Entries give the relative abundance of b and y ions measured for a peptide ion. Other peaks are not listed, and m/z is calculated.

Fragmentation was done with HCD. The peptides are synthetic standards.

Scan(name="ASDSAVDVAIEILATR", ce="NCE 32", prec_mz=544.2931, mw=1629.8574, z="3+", moz=np.array([159.076,175.119,274.103,276.167,287.190,347.204,361.135,432.173,460.288,531.241,573.372,646.268,702.414,745.336,815.499,816.373,886.536,929.457,985.604,1058.500,1100.631,1199.699]), h=np.array([0.19,0.12,0.17,0.05,0.05,0.73,0.11,0.16,0.99,0.13,0.82,0.36,1.00,0.37,0.40,0.37,0.34,0.10,0.05,0.13,0.16,0.04]), label=["b2","y1","b3","y2","y5++","y3","b4","b5","y4","b6","y5","b7","y6","b8","y7","b9","y8","b10","y9","b11","y10","y11"])

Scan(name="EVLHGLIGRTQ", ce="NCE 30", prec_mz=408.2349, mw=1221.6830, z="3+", moz=np.array([147.076,231.127,248.124,287.669,404.225,441.251,461.247,497.793,536.283,574.331,649.367,687.415,744.436]), h=np.array([0.05,0.01,0.04,0.03,0.02,0.15,1.00,0.03,0.01,0.24,0.02,0.02,0.13]), label=["y1","y4++","y2","y5++","y3","y8++","y4","y9++","b5","y5","b6","y6","y7"])

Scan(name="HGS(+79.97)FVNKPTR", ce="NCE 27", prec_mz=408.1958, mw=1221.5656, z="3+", moz=np.array([175.119,187.113,195.088,251.161,276.167,308.182,357.716,362.086,373.219,431.251,501.314,509.154,608.223,615.357,722.266]), h=np.array([0.08,0.07,0.09,0.04,0.04,0.09,0.02,0.03,1.00,0.03,0.12,0.03,0.12,0.17,0.05]), label=["y1","y3++","b2","y4++","y2","y5++","y6++","b3","y3","y7++","y4","b4","b5","y5","b6"])

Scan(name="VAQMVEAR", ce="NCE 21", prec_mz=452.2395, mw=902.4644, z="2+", moz=np.array([171.113,175.119,237.637,246.156,299.171,367.187,375.199,402.705,430.212,474.267,529.280,605.308,658.323,733.366,804.403]), h=np.array([0.43,0.04,0.07,0.20,0.40,0.54,0.33,0.15,0.09,0.50,0.02,1.00,0.02,0.83,0.39]), label=["b2","y1","y4++","y2","b3","y6++","y3","y7++","b4","y4","b5","y5","b6","y6","y7"])

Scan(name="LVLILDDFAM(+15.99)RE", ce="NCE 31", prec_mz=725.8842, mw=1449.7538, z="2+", moz=np.array([213.160,304.162,326.244,439.328,451.197,506.724,522.234,552.412,563.266,619.808,669.302,784.329,899.356,1012.440,1125.525,1238.609,1337.677]), h=np.array([1.00,0.06,0.92,0.20,0.05,0.04,0.10,0.02,0.02,0.03,0.15,0.21,0.55,0.83,0.35,0.29,0.01]), label=["b2","y2","b3","b4","y3","y8++","y4","b5","y9++","y10++","y5","y6","y7","y8","y9","y10","y11"])

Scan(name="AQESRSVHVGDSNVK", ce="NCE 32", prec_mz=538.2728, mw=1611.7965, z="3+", moz=np.array([147.113,200.103,246.181,329.146,330.159,359.690,360.224,379.693,428.220,447.256,448.223,497.757,526.268,562.283,572.279,583.781,619.305,627.297,642.836,659.311,684.319,707.358,718.373,733.853,758.379,771.387,855.432,895.438,994.506]), h=np.array([0.44,0.31,0.11,0.05,0.03,0.04,0.02,0.02,0.29,0.34,0.91,0.23,0.09,0.08,0.08,0.27,1.00,0.16,0.18,0.12,0.63,0.63,0.71,0.16,0.78,0.05,0.10,0.25,0.03]), label=["y1","b2","y2","b3","b6++","y7++","y3","b7++","y8++","y4","b8++","b9++","b10++","y5","b5","b11++","y6","b12++","y12++","b6","b13++","y13++","y7","b14++","b7","y14++","y8","b8","b9"])

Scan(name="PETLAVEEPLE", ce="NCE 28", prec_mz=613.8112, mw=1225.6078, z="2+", moz=np.array([148.060,227.103,261.145,328.150,358.197,441.234,487.240,512.271,611.340,616.282,740.383,869.425,1079.562]), h=np.array([0.56,0.06,0.23,0.14,1.00,0.07,0.11,0.25,0.27,0.06,0.20,0.50,0.10]), label=["y1","b2","y2","b3","y3","b4","y4","b5","b6","y5","b7","b8","b10"])